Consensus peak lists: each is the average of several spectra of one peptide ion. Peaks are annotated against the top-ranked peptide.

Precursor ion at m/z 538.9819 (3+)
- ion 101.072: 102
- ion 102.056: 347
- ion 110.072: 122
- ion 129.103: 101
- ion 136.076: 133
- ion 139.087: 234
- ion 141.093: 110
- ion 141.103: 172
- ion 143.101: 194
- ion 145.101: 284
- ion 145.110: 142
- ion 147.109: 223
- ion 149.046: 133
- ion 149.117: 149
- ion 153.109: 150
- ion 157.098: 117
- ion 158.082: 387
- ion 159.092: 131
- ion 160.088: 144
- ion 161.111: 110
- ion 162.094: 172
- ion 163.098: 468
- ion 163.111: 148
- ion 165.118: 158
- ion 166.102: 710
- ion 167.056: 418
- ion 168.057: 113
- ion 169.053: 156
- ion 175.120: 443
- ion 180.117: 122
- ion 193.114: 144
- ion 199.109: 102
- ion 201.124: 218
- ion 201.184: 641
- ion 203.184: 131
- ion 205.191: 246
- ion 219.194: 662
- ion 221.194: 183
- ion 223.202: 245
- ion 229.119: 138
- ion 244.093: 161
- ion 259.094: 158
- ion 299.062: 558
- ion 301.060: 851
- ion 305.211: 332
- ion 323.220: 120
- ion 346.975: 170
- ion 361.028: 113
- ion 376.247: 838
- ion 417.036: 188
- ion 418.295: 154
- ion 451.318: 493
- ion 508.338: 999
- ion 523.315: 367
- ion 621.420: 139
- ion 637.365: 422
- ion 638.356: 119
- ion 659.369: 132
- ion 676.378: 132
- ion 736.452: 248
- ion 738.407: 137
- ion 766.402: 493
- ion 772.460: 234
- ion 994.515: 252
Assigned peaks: 451.318 (y1 +K(+304.21)), 508.338 (y2 +G), 621.420 (y3 +L), 736.452 (y4 +D), 376.247 (b1 +(+304.21)-A), 523.315 (b2 +F), 637.365 (b3 +N), 766.402 (b4 +E), 994.515 (b6 +LD), 738.407 (a4), 102.056 (immonium E), 305.211 (tag ion)
Putative peptide: (+304.21)-AFNELDLGK(+304.21), 99%
Modified residues: an iTRAQ 8-plex tag on the N-terminus and an iTRAQ 8-plex tag on K9 | Calculated mass: 1613.9238 Da | Matched intensity: 30% | Bonds covered: 8 of 8 | Protein match: Macrodomain Ori protein (maoP, P0ADN2) | Location: 41-49 | Organism: Escherichia coli | Residues the ladder does not order: none

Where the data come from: This sample is of Escherichia coli origin. Fragmentation: HCD.